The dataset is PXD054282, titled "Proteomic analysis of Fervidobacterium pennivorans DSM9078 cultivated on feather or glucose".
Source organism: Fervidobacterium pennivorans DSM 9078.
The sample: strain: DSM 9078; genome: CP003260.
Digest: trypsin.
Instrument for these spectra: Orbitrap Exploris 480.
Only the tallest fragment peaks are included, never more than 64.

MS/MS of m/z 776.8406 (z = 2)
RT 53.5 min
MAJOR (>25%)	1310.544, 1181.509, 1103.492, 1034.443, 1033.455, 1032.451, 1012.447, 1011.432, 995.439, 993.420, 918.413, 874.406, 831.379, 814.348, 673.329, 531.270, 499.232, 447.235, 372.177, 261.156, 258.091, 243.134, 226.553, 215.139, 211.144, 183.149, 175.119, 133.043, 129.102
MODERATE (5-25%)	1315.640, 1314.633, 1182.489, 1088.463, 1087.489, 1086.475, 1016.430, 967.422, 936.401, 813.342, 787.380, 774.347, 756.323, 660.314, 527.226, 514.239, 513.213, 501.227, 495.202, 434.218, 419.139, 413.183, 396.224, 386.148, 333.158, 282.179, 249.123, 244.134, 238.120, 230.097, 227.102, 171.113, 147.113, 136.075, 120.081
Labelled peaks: 120.08 Imm-F, 129.10 y1-H2O+, 133.04 Imm-C(cam), 147.11 y1+, 215.14 a2+, 243.13 b2+, 244.13 y2-NH3+, 261.16 y2+, 372.18 b3+, 413.18 int PEW, 447.24 y3+, 501.23 b4-H2O+, 527.23 int NPEW, 673.33 y5+, 787.38 y6+, 874.41 y7+, 1016.43 y8-H2O+, 1034.44 y8+, 1181.51 y9+, 1310.54 y10+
Likeliest peptide: LEEFC[+57.0215]SNPEWNK
Confidence: 99%
Modifications: carbamidomethylation on C5 | Chemical formula: C68H97N17O23S | Calculated mass: 1551.6664 Da | Share of listed intensity explained: 39% | Cleavages seen: 9 of 11 | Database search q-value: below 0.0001 | Source protein: Protein translocase subunit SecA (secA, H9UDU6) | Species: Fervidobacterium pennivorans | Precursor neutral mass: 1551.667 Da